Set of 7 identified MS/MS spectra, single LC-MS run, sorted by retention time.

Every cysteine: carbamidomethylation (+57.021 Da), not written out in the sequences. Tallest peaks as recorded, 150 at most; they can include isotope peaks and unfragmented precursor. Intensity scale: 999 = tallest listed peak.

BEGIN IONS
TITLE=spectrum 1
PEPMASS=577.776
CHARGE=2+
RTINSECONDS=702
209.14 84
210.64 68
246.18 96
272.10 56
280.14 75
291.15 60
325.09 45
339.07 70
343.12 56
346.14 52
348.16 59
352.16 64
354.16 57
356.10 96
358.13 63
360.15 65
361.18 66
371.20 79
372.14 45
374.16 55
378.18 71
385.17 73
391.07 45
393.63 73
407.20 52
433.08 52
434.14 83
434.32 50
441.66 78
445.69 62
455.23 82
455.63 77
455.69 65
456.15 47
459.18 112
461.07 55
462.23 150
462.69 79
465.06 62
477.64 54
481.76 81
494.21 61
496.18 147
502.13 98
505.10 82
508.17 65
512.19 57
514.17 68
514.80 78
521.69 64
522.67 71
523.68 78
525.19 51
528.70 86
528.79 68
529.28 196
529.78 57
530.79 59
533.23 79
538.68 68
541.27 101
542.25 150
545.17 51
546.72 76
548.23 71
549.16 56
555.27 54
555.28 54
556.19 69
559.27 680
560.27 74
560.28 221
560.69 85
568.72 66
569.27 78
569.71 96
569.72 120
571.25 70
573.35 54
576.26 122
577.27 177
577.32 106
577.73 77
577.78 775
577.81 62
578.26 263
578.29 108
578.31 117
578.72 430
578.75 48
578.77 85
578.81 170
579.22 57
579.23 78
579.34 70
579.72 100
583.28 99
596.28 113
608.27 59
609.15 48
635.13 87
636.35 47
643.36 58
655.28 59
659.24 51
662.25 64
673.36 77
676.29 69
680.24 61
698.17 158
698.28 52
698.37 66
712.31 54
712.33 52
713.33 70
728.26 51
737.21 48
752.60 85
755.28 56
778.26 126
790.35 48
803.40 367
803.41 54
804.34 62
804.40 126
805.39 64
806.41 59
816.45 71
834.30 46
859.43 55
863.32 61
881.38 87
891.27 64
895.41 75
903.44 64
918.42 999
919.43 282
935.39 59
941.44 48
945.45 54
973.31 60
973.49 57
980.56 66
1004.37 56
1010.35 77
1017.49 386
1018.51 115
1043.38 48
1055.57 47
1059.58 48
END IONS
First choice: HVDMLPATDR
Chance of being right: 0.99
Assignments:
- a2, 209.14
- int(VDM), 346.14
- b3, 352.16
- y3-NH3, 374.16
- int(PATD), 385.17
- y4, 462.23
- y5-H2O, 541.27
- y5-NH3, 542.25
- y5, 559.27
- y5 iso1, 560.28
- precursor-NH3++, 569.27
- precursor++, 577.78
- precursor++ iso1, 578.29
- b5, 596.28
- y7, 803.40
- y7 iso1, 804.40
- y8, 918.42
- y8 iso1, 919.43
- y9, 1017.49

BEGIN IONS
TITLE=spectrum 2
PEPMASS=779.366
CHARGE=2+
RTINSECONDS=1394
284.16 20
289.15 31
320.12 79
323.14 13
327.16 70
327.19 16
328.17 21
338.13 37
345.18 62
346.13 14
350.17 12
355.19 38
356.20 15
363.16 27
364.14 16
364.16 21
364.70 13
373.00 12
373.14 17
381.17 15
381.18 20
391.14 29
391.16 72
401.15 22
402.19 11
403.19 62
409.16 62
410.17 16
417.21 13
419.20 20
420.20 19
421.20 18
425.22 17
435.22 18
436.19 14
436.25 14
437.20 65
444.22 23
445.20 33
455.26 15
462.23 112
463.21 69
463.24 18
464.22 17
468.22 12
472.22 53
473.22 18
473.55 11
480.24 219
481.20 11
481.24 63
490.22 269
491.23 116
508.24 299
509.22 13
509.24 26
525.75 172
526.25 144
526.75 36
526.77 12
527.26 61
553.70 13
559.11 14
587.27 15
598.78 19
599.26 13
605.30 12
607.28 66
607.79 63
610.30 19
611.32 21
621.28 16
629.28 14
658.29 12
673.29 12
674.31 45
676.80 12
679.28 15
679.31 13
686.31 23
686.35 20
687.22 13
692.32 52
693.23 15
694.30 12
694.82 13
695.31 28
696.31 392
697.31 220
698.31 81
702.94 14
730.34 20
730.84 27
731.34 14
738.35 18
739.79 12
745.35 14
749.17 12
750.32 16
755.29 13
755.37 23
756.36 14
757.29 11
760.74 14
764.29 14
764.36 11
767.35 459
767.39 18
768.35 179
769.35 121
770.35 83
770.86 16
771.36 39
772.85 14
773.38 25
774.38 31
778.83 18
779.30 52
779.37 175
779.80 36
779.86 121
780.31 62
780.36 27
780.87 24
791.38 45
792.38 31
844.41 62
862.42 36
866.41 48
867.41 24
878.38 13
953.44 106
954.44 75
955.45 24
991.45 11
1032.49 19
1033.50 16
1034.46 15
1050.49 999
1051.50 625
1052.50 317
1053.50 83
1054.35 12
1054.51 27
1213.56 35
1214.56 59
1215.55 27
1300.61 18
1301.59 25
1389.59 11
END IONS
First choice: VASSYPSVAPYCTR
Chance of being right: 0.99
Assignments:
- int(PSV), 284.16
- int(SSY-H2O), 320.12
- b4-H2O, 327.16
- b4-H2O iso1, 328.17
- int(SSY), 338.13
- b4, 345.18
- y3, 436.19
- y8-H2O++, 468.22
- a5, 480.24
- a5 iso1, 481.24
- b5-H2O, 490.22
- b5-H2O iso1, 491.23
- b5, 508.24
- b5 iso1, 509.24
- y9++, 525.75
- y9++ iso1, 526.25
- y9++ iso2, 526.75
- b6-H2O, 587.27
- y4, 599.26
- y10++, 607.28
- y10++ iso1, 607.79
- b7-H2O, 674.31
- y5-NH3, 679.28
- b7, 692.32
- y12++, 694.30
- y5, 696.31
- y5 iso1, 697.31
- y6-NH3, 750.32
- y6, 767.35
- y6 iso1, 768.35
- y6 iso2, 769.35
- y6 iso3, 770.35
- b8-H2O, 773.38
- precursor++, 779.37
- precursor++ iso1, 779.86
- precursor++ iso2, 780.36
- b8, 791.38
- b8 iso1, 792.38
- b9-H2O, 844.41
- b9, 862.42
- y7, 866.41
- y7 iso1, 867.41
- y8, 953.44
- y8 iso1, 954.44
- y8 iso2, 955.45
- y9-H2O, 1032.49
- y9-H2O iso1, 1033.50
- y9, 1050.49
- y9 iso1, 1051.50
- y9 iso2, 1052.50
- y9 iso3, 1053.50
- y10, 1213.56
- y11, 1300.61

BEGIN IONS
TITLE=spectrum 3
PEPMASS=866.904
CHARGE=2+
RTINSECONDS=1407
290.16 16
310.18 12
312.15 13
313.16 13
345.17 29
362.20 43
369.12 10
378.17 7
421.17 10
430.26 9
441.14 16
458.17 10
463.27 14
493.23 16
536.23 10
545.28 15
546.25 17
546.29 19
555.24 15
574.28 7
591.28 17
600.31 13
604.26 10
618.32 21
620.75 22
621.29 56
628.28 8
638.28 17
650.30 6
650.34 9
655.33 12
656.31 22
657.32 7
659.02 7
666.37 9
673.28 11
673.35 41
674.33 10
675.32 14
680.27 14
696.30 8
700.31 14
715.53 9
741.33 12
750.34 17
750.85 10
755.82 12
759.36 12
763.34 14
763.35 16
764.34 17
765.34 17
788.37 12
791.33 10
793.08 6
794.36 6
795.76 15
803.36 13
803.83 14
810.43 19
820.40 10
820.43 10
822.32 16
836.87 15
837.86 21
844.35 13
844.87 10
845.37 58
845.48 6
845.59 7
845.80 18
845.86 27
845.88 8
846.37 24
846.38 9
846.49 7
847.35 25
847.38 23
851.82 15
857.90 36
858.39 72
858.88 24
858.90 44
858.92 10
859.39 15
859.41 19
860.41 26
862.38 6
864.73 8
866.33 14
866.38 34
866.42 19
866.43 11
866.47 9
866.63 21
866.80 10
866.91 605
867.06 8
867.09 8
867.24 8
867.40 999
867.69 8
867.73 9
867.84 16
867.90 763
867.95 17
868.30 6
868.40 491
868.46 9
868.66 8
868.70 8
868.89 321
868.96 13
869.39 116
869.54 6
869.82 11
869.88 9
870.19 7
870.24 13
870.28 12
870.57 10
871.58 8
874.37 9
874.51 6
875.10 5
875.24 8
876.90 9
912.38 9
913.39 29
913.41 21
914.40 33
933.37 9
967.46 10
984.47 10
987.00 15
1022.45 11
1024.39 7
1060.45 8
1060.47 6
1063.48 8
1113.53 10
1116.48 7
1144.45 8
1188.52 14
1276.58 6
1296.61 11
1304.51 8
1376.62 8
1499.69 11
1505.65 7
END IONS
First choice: KTEVSQFYEQMQSK
Chance of being right: 0.99
Assignments:
- y3-NH3, 345.17
- y3, 362.20
- y4, 493.23
- b5, 545.28
- y5-NH3, 604.26
- y5, 621.29
- y10++, 638.28
- b6-H2O, 655.33
- b6-NH3, 656.31
- b6-NH3 iso1, 657.32
- b6, 673.35
- b12-H2O++, 741.33
- y6, 750.34
- y13-NH3++, 794.36
- b7, 820.43
- precursor-H2O++, 857.90
- precursor-NH3++, 858.39
- precursor-NH3++ iso1, 858.90
- precursor-NH3++ iso2, 859.39
- precursor++, 866.91
- y7, 913.41
- y8, 1060.47
- y9, 1188.52
- b12, 1499.69

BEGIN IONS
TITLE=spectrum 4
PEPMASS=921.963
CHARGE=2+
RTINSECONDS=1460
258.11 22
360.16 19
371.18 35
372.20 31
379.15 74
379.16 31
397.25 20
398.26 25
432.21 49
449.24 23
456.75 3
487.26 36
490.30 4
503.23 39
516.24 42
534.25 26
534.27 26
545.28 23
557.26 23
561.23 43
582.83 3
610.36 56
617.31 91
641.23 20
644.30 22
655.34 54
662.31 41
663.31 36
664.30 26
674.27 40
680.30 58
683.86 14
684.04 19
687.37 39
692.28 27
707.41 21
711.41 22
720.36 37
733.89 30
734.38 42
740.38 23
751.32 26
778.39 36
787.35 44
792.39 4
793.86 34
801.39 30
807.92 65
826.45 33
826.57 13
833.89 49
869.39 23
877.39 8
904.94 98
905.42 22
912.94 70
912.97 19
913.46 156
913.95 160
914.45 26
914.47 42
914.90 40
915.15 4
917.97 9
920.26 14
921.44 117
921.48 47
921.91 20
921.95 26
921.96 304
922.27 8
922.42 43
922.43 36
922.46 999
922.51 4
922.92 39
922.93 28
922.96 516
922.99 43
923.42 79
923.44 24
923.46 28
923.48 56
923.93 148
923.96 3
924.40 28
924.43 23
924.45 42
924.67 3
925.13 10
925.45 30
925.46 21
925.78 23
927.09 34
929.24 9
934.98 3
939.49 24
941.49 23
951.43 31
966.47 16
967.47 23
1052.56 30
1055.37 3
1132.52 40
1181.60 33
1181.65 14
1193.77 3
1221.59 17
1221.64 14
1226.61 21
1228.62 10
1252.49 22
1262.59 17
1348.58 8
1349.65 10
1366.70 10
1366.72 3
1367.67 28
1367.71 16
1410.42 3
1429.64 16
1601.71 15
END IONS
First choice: ETFVGQELNNTNVHLK
Chance of being right: 0.90
Assignments:
- b3-H2O, 360.16
- y3, 397.25
- b5-H2O, 516.24
- b5, 534.25
- y5, 610.36
- b6-H2O, 644.30
- y11++, 655.34
- b6, 662.31
- y12++, 683.86
- y6, 711.41
- precursor-NH3++, 913.46
- precursor-NH3++ iso1, 913.95
- precursor-NH3++ iso2, 914.45
- precursor++, 921.96
- y8, 939.49
- b10, 1132.52
- y12, 1366.70
- y12 iso1, 1367.71
- b13-NH3, 1429.64

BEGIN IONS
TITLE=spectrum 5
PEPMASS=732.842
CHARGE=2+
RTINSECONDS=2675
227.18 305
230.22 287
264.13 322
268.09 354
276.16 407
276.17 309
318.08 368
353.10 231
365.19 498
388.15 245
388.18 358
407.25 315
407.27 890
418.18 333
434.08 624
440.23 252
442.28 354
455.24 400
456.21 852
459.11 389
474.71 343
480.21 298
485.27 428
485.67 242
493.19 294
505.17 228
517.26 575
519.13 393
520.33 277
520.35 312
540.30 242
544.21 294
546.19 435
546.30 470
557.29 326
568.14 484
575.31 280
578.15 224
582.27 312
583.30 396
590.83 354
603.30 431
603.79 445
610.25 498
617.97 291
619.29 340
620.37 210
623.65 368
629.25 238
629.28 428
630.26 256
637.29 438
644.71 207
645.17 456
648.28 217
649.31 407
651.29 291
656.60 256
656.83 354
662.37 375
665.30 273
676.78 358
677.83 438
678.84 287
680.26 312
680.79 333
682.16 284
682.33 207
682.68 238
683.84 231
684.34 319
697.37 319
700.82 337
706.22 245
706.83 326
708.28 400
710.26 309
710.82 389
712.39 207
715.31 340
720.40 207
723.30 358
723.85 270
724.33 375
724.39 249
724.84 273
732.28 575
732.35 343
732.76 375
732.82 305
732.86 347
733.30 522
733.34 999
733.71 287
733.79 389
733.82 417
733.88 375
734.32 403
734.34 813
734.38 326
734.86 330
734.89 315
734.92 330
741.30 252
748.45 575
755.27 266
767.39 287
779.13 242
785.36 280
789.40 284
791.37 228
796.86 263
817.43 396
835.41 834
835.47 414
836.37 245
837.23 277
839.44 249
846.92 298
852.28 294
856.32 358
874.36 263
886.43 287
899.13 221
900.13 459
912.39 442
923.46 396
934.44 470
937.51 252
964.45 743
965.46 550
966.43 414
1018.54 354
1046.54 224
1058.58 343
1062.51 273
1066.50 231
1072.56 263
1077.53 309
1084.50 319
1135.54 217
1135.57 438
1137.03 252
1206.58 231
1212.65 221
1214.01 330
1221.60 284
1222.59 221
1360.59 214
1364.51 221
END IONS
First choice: ENSGLEDELISMK
Chance of being right: 0.90
Assignments:
- y3, 365.19
- b6, 630.26
- precursor-H2O++, 723.85
- precursor-NH3++, 724.33
- y7, 835.41
- b8-H2O, 856.32
- y8, 964.45
- y8 iso1, 965.46
- y9, 1077.53
- y11, 1221.60

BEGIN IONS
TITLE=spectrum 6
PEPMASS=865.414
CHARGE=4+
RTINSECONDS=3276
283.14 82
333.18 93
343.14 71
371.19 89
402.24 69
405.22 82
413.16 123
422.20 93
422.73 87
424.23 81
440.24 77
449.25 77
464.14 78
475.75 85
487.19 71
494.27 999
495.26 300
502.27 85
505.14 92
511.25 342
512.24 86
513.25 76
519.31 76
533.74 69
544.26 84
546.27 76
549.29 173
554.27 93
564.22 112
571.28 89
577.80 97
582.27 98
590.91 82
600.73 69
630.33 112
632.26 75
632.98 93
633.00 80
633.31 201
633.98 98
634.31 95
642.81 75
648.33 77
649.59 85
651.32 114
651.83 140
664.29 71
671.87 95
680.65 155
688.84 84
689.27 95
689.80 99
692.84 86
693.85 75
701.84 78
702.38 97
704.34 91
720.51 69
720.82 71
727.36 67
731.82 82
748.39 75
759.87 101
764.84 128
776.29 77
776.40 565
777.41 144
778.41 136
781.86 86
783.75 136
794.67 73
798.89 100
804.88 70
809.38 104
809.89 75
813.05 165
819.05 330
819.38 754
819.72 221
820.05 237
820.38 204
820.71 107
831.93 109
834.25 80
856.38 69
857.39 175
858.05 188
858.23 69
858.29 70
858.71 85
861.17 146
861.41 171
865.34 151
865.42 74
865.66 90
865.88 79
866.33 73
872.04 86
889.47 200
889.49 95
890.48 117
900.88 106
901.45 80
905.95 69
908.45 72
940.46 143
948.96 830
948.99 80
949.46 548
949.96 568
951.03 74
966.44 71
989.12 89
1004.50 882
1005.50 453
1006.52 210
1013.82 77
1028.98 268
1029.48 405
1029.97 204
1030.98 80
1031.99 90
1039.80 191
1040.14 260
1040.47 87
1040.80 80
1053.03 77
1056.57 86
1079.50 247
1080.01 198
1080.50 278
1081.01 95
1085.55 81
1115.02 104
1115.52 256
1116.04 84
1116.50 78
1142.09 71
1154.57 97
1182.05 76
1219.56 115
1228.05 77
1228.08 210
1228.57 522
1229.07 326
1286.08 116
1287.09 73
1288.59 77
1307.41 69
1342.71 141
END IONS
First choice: AHTLAPGQIDPEATCPACSLDVGHQVSMLVQR
Chance of being right: 0.90
Assignments:
- int(PGQ), 283.14
- y3, 402.24
- b4-H2O, 405.22
- int(DPEA), 413.16
- b5, 494.27
- b5 iso1, 495.26
- int(PGQID), 511.25
- y9++, 549.29
- y10++, 577.80
- b7-H2O, 630.33
- y17+++, 632.98
- y17+++ iso1, 633.31
- b13-NH3++, 642.81
- b13++, 651.32
- b14-H2O++, 692.84
- b14++, 701.84
- b8, 776.40
- b8 iso1, 777.41
- b8 iso2, 778.41
- b15++, 781.86
- y22+++, 819.05
- y22+++ iso1, 819.38
- y22+++ iso2, 819.72
- y22+++ iso3, 820.05
- y23+++, 857.39
- b9, 889.47
- b9 iso1, 890.48
- y17++, 948.96
- y17++ iso1, 949.46
- y17++ iso2, 949.96
- y27+++, 989.12
- b10, 1004.50
- b10 iso1, 1005.50
- y18++, 1028.98
- y18++ iso1, 1029.48
- y19++, 1079.50
- y19++ iso1, 1080.01
- y19++ iso2, 1080.50
- y19++ iso3, 1081.01
- y20++, 1115.02
- y20++ iso1, 1115.52
- y22-NH3++, 1219.56
- y22++, 1228.08
- y22++ iso1, 1228.57
- y22++ iso2, 1229.07

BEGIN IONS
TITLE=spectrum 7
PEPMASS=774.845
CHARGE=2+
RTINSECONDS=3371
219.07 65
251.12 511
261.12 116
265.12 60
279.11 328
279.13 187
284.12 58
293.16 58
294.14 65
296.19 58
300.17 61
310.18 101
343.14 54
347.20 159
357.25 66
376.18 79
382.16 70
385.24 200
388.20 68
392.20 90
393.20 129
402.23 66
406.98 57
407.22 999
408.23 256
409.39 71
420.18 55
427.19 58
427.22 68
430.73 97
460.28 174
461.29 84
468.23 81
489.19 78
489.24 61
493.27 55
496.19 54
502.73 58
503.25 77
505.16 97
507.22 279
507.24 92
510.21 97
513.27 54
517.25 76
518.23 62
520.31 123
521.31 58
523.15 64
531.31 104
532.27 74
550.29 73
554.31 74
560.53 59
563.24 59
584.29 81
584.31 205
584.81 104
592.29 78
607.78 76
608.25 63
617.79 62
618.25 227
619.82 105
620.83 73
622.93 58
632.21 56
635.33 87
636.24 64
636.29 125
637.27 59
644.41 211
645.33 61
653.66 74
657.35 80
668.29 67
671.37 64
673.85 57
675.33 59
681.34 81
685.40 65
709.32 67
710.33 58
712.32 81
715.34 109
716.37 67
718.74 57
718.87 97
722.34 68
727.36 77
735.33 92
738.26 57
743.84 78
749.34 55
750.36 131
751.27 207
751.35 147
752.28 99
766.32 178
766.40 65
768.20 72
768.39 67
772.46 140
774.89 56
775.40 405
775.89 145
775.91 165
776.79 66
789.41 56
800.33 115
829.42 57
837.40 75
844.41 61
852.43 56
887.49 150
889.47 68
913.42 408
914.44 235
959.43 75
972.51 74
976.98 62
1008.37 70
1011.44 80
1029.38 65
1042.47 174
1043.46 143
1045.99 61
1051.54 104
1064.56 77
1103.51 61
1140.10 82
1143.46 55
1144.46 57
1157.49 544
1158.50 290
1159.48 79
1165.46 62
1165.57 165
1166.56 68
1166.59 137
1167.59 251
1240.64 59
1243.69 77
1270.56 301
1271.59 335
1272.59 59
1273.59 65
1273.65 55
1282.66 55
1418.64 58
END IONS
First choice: MFLDEYDDIPYK
Chance of being right: 0.99
Assignments:
- a2, 251.12
- b2, 279.11
- y2, 310.18
- b3, 392.20
- y3, 407.22
- y3 iso1, 408.23
- b4, 507.22
- y4, 520.31
- y4 iso1, 521.31
- b5-H2O, 618.25
- y5, 635.33
- y11++, 709.32
- y6, 750.36
- precursor-NH3++, 766.32
- y7, 913.42
- b8, 1029.38
- y8, 1042.47
- y8 iso1, 1043.46
- y9, 1157.49
- y9 iso1, 1158.50
- y10, 1270.56
Probable co-eluting peptide: TGLIDYDQLALTAR (2+, m/z 775.41): y3 347.20, y4 460.28, y6 644.41, y7 772.46, y8 887.49, y10 1165.57

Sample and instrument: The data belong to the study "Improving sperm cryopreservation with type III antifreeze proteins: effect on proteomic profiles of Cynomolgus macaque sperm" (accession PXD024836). Conditions of this sample: organism: Macaca fascicularis; material: sperm. Proteolytic enzyme: trypsin. Instrument of acquisition: timsTOF Pro.